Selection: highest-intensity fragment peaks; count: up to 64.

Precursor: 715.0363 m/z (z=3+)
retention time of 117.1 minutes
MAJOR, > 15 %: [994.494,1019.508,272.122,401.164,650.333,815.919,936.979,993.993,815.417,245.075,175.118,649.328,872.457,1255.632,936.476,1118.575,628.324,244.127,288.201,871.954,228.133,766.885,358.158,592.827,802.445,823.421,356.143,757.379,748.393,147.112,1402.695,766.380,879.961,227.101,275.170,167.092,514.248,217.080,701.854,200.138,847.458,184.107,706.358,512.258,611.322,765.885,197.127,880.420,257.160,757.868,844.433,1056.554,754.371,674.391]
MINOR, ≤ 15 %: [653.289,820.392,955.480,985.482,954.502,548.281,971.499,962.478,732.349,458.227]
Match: [+57.0215]-VDEIVQFHVGDVVTC[+57.0215]LQK (65%) or VD[+57.0215]EIVQFHVGDVVTC[+57.0215]LQK (5%) or another sequence or form (30%)
Same sequence; the site is what is uncertain.
Measured neutral mass: 2142.087 Da
Matched peaks for the first candidate:
147.112	y1
200.138	internal VQ-CO
217.080	internal DE-CO
228.133	internal VQ
244.127	a2
245.075	internal DE
257.160	y2-H2O
272.122	b2
275.170	y2
358.158	internal DEI
401.164	b3
512.258	internal VQFH
514.248	b4
548.281	y4
628.324	y11++
649.328	y5
701.854	y12++
748.393	y6
757.379	y13-NH3++
765.885	y13++
766.380	y13++ iso1
766.885	y13++ iso2
815.417	y14++
815.919	y14++ iso1
847.458	y7
871.954	y15++
872.457	y15++ iso1
936.476	y16++
936.979	y16++ iso1
962.478	y8
985.482	y17-NH3++
993.993	y17++
994.494	y17++ iso1
1019.508	y9
1118.575	y10
1255.632	y11
1402.695	y12

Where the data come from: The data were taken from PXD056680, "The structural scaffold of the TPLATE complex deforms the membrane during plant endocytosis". The sample is from Arabidopsis thaliana. The digest was prepared with trypsin.